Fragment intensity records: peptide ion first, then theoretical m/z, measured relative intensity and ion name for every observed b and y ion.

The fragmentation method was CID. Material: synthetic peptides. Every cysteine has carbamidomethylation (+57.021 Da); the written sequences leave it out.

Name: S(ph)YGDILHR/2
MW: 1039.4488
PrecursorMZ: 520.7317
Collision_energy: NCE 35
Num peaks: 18
175.119 14 y1
269.677 5 y4++
312.178 31 y2
327.190 5 y5++
331.069 8 b2
355.701 37 y6++
388.090 5 b3
425.262 43 y3
433.676 6 b7++
437.233 100 y7++
503.117 48 b4
538.346 38 y4
616.201 5 b5
653.373 25 y5
710.394 36 y6
729.286 1 b6
866.344 13 b7
873.458 1 y7

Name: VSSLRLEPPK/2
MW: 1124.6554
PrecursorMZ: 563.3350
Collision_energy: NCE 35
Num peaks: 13
244.166 11 y2
341.218 56 y3
441.756 4 b8++
470.261 3 y4
490.282 6 b9++
513.801 4 y9++
543.325 2 b5
656.409 3 b6
739.446 1 y6
785.452 100 b7
882.504 8 b8
939.562 3 y8
1026.594 1 y9

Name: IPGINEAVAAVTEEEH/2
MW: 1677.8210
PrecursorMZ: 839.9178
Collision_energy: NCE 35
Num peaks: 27
268.166 4 b3
285.119 3 y2
381.250 5 b4
414.162 7 y3
495.293 5 b5
543.205 5 y4
624.335 8 b6
644.252 36 y5
695.372 8 b7
743.321 20 y6
783.376 100 y15++
794.441 18 b8
814.358 27 y7
865.478 9 b9
885.395 57 y8
936.515 10 b10
984.463 30 y9
1035.583 17 b11
1055.500 27 y10
1136.631 1 b12
1184.543 12 y11
1265.674 4 b13
1298.586 30 y12
1394.716 5 b14
1411.670 4 y13
1468.691 8 y14
1523.759 15 b15

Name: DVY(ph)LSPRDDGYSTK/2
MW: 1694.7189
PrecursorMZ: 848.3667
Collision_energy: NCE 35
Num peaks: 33
248.160 2 y2
335.193 10 y3
456.205 6 b7++
458.132 46 b3
471.220 4 y8++
498.256 4 y4
513.718 2 b8++
519.746 5 y9++
555.277 49 y5
563.262 11 y10++
571.216 15 b4
599.742 3 b10++
619.804 22 y11++
658.248 12 b5
670.304 31 y6
681.274 7 b11++
741.319 59 y12++
755.301 17 b6
775.314 8 b13++
785.331 12 y7
790.853 100 y13++
911.402 9 b7
941.432 4 y8
1026.429 31 b8
1038.485 58 y9
1125.517 64 y10
1141.456 69 b9
1198.478 7 b10
1238.601 19 y11
1361.541 20 b11
1448.573 4 b12
1481.631 3 y12
1549.621 3 b13

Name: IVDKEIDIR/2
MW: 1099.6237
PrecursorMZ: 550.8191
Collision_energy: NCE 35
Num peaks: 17
175.119 4 y1
213.160 2 b2
288.203 99 y2
328.187 2 b3
387.229 3 y6++
403.230 2 y3
444.743 11 y7++
456.282 2 b4
494.277 8 y8++
516.314 4 y4
585.324 4 b5
645.357 11 y5
698.408 3 b6
773.452 4 y6
813.435 100 b7
888.479 14 y7
926.519 1 b8

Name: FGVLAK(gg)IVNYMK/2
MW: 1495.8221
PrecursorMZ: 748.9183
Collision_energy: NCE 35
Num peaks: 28
278.153 14 y2
304.166 20 b3
384.210 2 y6++
417.250 9 b4
441.217 28 y3
471.792 5 b8++
488.287 11 b5
505.279 11 y7++
528.814 3 b9++
540.797 18 y8++
555.260 100 y4
597.339 65 y9++
610.345 5 b10++
646.873 19 y10++
654.328 90 y5
675.866 20 b11++
730.425 50 b6
767.412 79 y6
843.509 30 b7
942.577 67 b8
1009.550 69 y7
1056.620 17 b9
1080.587 76 y8
1193.671 35 y9
1219.683 19 b10
1292.740 1 y10
1349.761 3 y11
1350.724 41 b11

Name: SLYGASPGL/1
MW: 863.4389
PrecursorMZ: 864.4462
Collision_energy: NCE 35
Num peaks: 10
286.176 14 y3
373.208 27 y4
421.208 1 b4
444.245 1 y5
492.245 5 b5
501.267 8 y6
579.277 100 b6
664.330 36 y7
676.330 4 b7
733.352 10 b8

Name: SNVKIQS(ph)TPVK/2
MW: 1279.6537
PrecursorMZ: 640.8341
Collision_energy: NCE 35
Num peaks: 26
202.082 27 b2
246.181 9 y2
271.668 4 b5++
301.151 48 b3
306.144 2 y5++
335.698 1 b6++
343.234 71 y3
370.173 1 y6++
426.715 8 y7++
429.246 21 b4
444.282 100 y4
469.721 12 b8++
490.762 45 y8++
540.297 60 y9++
542.330 71 b5
567.781 6 b10++
597.318 19 y10++
611.280 61 y5
670.388 35 b6
739.339 61 y6
837.387 4 b7
852.423 39 y7
938.434 12 b8
980.518 29 y8
1079.586 5 y9
1134.555 21 b10